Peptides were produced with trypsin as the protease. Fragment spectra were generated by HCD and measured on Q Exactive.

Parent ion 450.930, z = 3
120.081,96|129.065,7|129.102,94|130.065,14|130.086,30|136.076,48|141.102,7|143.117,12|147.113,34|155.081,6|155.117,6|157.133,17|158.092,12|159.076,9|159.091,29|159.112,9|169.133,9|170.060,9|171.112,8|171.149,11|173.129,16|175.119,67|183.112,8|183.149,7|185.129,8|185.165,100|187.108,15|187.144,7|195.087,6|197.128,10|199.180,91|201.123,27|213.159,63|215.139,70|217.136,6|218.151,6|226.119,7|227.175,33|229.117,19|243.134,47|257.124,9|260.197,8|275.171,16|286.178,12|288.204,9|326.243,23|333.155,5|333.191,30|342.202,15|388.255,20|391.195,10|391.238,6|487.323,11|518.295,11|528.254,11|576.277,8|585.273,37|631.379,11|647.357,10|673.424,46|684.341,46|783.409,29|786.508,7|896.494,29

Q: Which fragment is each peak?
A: y1 +R at 175.12 | y3 +TD at 391.20 | y4 +H at 528.25 | y5 +G at 585.27 | y6 +V at 684.34 | y7 +V at 783.41 | y8 +L at 896.49 | b2 +LE at 243.13 | b3 +V at 342.20 | y1-NH3 at 158.09 | a2 at 215.14 | internal VIL at 326.24

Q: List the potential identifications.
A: LEVILVVGHTDR [secure]

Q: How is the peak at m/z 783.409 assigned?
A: At m/z 783.409 the ion is y7, which denotes the last 7 residues (VVGHTDR), charge 1+.

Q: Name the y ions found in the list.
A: y1, y3, y4, y5, y6, y7 and y8.

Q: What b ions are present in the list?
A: b2 and b3.

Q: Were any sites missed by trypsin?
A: It has none.